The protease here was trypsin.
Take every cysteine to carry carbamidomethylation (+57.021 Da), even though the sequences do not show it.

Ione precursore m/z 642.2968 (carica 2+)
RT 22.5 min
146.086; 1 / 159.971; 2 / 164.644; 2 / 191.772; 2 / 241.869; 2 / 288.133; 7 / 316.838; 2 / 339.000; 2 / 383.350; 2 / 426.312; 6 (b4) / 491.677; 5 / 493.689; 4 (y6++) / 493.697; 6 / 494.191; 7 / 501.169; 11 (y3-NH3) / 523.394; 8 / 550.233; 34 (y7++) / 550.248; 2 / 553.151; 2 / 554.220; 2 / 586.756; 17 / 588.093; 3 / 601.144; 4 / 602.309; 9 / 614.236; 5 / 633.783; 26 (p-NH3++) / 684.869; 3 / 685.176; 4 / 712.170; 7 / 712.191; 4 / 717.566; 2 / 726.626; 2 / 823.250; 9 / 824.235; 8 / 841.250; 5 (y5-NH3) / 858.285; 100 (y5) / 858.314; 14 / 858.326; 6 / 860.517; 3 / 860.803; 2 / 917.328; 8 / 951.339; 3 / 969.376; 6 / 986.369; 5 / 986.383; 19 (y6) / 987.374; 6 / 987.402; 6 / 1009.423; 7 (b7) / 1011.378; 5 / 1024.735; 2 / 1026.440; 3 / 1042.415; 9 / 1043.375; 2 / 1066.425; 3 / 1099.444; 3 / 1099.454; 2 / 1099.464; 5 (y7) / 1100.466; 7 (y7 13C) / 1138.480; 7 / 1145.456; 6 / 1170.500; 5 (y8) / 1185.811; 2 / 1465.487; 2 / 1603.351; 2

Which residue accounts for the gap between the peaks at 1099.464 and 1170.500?
The match is alanine (A): gap 71.036, residue mass 71.037.

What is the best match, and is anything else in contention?
LAIKPY(ph)Y(ph)QK
Estimated confidence: very high, 99%
Other possibilities: none close

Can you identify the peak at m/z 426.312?
m/z 426.312 is assigned as b4, that is, the first 4 residues (LAIK), charge 1+.